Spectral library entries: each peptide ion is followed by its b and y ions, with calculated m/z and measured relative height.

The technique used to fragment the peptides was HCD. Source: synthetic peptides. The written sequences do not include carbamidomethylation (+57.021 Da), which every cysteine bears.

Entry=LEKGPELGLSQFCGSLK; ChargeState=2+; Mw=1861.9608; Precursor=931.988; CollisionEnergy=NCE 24
147.113: 8.0 <y1>
243.134: 7.0 <b2>
260.197: 6.0 <y2>
371.229: 15.0 <b3>
404.250: 7.0 <y4>
428.250: 13.0 <b4>
525.303: 9.0 <b5>
564.281: 9.0 <y5>
654.346: 12.0 <b6>
711.349: 8.0 <y6>
746.877: 5.0 <y14^2>
767.430: 21.0 <b7>
810.924: 100.0 <y15^2>
824.451: 4.0 <b8>
839.408: 5.0 <y7>
858.935: 6.0 <b16^2>
875.446: 10.0 <y16^2>
926.440: 30.0 <y8>
937.535: 10.0 <b9>
1039.524: 5.0 <y9>
1096.546: 39.0 <y10>
1209.630: 14.0 <y11>
1435.725: 19.0 <y13>
1459.725: 6.0 <b13>
1492.746: 38.0 <y14>
END

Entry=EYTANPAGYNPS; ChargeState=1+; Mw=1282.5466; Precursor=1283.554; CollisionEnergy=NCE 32
203.103: 54.0 <y2>
293.113: 14.0 <b2>
317.146: 25.0 <y3>
394.161: 20.0 <b3>
465.198: 8.0 <b4>
579.241: 25.0 <b5>
676.294: 9.0 <b6>
705.320: 100.0 <y7>
747.331: 7.0 <b7>
804.352: 16.0 <b8>
967.416: 20.0 <b9>
1081.458: 7.0 <b10>
END

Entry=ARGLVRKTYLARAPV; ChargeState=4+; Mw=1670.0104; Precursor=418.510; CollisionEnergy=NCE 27
118.086: 2.0 <y1>
215.139: 12.0 <y2>
228.146: 2.0 <b2>
249.163: 1.0 <b5^2>
286.176: 2.0 <y3>
294.859: 1.0 <b8^3>
313.703: 5.0 <y6^2>
327.214: 2.0 <b6^2>
349.214: 6.0 <b9^3>
386.908: 11.0 <b10^3>
391.261: 9.0 <b7^2>
398.251: 2.0 <b4>
441.785: 5.0 <b8^2>
442.277: 18.0 <y4>
462.621: 57.0 <b12^3>
462.958: 39.0 <y12^3>
486.300: 100.0 <b13^3>
513.314: 97.0 <y5>
518.651: 3.0 <b14^3>
523.317: 25.0 <b9^2>
579.859: 6.0 <b10^2>
615.378: 1.0 <b11^2>
626.398: 22.0 <y6>
789.462: 1.0 <y7>
END

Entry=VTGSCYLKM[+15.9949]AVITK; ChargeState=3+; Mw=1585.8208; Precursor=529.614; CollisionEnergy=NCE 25
147.113: 2.0 <y1>
201.123: 17.0 <b2>
248.160: 5.0 <y2>
361.245: 2.0 <y3>
621.833: 2.0 <y10^2>
665.349: 4.0 <y11^2>
678.385: 1.0 <y6>
693.860: 100.0 <y12^2>
744.383: 86.0 <y13^2>
806.480: 2.0 <y7>
END

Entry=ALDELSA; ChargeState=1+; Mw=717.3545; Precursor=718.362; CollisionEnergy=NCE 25
177.087: 2.0 <y2>
185.128: 4.0 <b2>
290.171: 5.0 <y3>
300.155: 13.0 <b3>
419.214: 6.0 <y4>
429.198: 79.0 <b4>
534.241: 7.0 <y5>
542.282: 100.0 <b5>
629.314: 47.0 <b6>
END

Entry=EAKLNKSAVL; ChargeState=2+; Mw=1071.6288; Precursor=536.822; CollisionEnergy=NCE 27
132.102: 56.2 <y1>
201.087: 18.8 <b2>
231.170: 81.2 <y2>
329.182: 18.8 <b3>
421.740: 12.5 <b8^2>
436.782: 100.0 <y8^2>
442.266: 31.2 <b4>
471.274: 75.0 <b9^2>
472.300: 62.5 <y9^2>
517.334: 18.8 <y5>
556.309: 25.0 <b5>
631.377: 56.2 <y6>
684.404: 18.8 <b6>
744.461: 81.2 <y7>
771.436: 6.2 <b7>
842.473: 50.0 <b8>
872.556: 18.8 <y8>
941.541: 25.0 <b9>
END

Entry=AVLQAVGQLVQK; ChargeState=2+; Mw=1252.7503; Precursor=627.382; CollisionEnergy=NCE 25
147.113: 17.0 <y1>
171.113: 43.0 <b2>
275.171: 22.0 <y2>
284.197: 27.0 <b3>
374.240: 18.0 <y3>
386.240: 2.0 <y7^2>
412.255: 25.0 <b4>
483.293: 37.0 <b5>
485.788: 20.0 <y9^2>
487.324: 14.0 <y4>
542.330: 58.0 <y10^2>
582.361: 22.0 <b6>
591.864: 1.0 <y11^2>
615.382: 10.0 <y5>
639.382: 4.0 <b7>
672.404: 100.0 <y6>
767.441: 4.0 <b8>
771.472: 65.0 <y7>
842.509: 92.0 <y8>
880.525: 8.0 <b9>
970.568: 34.0 <y9>
979.594: 6.0 <b10>
1083.652: 16.0 <y10>
1107.652: 3.0 <b11>
END

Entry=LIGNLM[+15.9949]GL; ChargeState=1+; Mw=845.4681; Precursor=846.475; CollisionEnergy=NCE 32
189.123: 2.3 <y2>
227.175: 40.9 <b2>
284.197: 11.4 <b3>
336.159: 100.0 <y3>
398.240: 90.9 <b4>
449.243: 37.5 <y4>
511.324: 46.6 <b5>
563.286: 4.5 <y5>
620.307: 13.6 <y6>
658.359: 17.0 <b6>
715.381: 6.8 <b7>
733.391: 9.1 <y7>
END

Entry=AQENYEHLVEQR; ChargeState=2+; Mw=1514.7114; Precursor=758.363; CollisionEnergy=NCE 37
175.119: 38.0 <y1>
200.103: 71.0 <b2>
303.178: 87.0 <y2>
329.146: 15.0 <b3>
391.219: 18.0 <y6^2>
432.220: 38.0 <y3>
443.188: 5.0 <b4>
531.289: 55.0 <y4>
537.272: 3.0 <y8^2>
594.294: 5.0 <y9^2>
606.252: 4.0 <b5>
644.373: 69.0 <y5>
658.815: 5.0 <y10^2>
735.294: 3.0 <b6>
781.432: 100.0 <y6>
872.353: 11.0 <b7>
910.474: 60.0 <y7>
985.437: 4.0 <b8>
1073.537: 32.0 <y8>
1084.506: 2.0 <b9>
1187.580: 22.0 <y9>
1316.623: 28.0 <y10>
END

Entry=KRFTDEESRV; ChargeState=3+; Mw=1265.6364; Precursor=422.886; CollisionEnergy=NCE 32
118.086: 5.4 <y1>
216.640: 7.5 <b3^2>
274.187: 10.8 <y2>
285.203: 8.6 <b2>
324.677: 18.3 <b5^2>
361.219: 100.0 <y3>
389.198: 5.4 <b6^2>
432.272: 5.4 <b3>
490.262: 85.0 <y4>
533.319: 15.1 <b4>
569.778: 22.6 <y9^2>
619.305: 65.6 <y5>
648.346: 16.1 <b5>
734.332: 29.0 <y6>
777.389: 7.5 <b6>
END

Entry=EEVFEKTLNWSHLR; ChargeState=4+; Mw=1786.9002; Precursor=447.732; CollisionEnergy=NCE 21
349.690: 2.0 <y5^2>
385.552: 8.0 <y9^3>
406.712: 6.0 <y6^2>
425.262: 3.0 <y3>
428.567: 16.0 <y10^3>
463.254: 4.0 <y7^2>
477.589: 100.0 <y11^3>
510.612: 32.0 <y12^3>
512.294: 3.0 <y4>
513.778: 5.0 <y8^2>
553.626: 2.0 <y13^3>
577.825: 5.0 <y9^2>
642.346: 5.0 <y10^2>
698.373: 2.0 <y5>
715.881: 3.0 <y11^2>
END

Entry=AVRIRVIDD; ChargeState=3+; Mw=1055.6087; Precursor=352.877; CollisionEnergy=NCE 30
134.045: 43.0 <y1>
171.113: 7.0 <b2>
249.072: 8.0 <y2>
298.703: 90.0 <b5^2>
327.214: 5.0 <b3>
348.237: 33.0 <b6^2>
404.779: 31.0 <b7^2>
462.293: 100.0 <b8^2>
493.293: 2.0 <y8^2>
END